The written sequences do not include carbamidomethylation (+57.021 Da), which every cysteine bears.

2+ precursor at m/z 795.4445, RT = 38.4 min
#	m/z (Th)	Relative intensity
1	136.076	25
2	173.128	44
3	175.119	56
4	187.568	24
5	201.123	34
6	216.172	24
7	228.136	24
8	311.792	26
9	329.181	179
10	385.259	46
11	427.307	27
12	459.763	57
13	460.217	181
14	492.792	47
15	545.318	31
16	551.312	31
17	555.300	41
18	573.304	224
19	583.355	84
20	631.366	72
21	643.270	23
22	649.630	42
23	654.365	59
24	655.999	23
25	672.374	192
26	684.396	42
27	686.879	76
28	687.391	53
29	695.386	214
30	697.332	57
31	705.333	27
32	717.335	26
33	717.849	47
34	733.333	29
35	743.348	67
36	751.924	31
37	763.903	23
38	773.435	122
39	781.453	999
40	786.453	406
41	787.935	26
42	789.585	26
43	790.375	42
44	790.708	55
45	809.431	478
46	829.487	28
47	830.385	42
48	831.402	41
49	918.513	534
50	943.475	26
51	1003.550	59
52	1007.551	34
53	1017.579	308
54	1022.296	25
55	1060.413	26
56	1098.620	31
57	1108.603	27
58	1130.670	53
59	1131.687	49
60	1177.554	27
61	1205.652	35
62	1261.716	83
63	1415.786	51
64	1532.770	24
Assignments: a2+ = 173.128 | y1+ = 175.119 | b2+ = 201.123 | b3+ = 329.181 | y3+ = 385.259 | y8++ = 459.763 | b4+ = 460.217 | b5-H2O+ = 555.300 | b5+ = 573.304 | y5+ = 583.355 | y11++ = 631.366 | b6-H2O+ = 654.365 | b6+ = 672.374 | y6+ = 684.396 | y12-NH3++ = 686.879 | y12++ = 695.386 | y13++ = 751.924 | y7+ = 781.453 | prec-H2O++ = 786.453 | b7+ = 809.431 | y8+ = 918.513 | b9+ = 1007.551 | y9+ = 1017.579 | y10+ = 1130.670 | b11+ = 1205.652 | y11+ = 1261.716 | b13+ = 1415.786
Proposed peptides: {"SIQMIVHPTPTPIR": "99%"}
Molecular formula: C71H120N20O19S
Theoretical neutral mass: 1588.8759 Da
Precursor error: -0.9 ppm
Explained intensity: 77%
Observed mass: 1588.874 Da

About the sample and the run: Recorded for this sample: run type: standard. The fragments were produced by HCD. Material: synthetic peptides.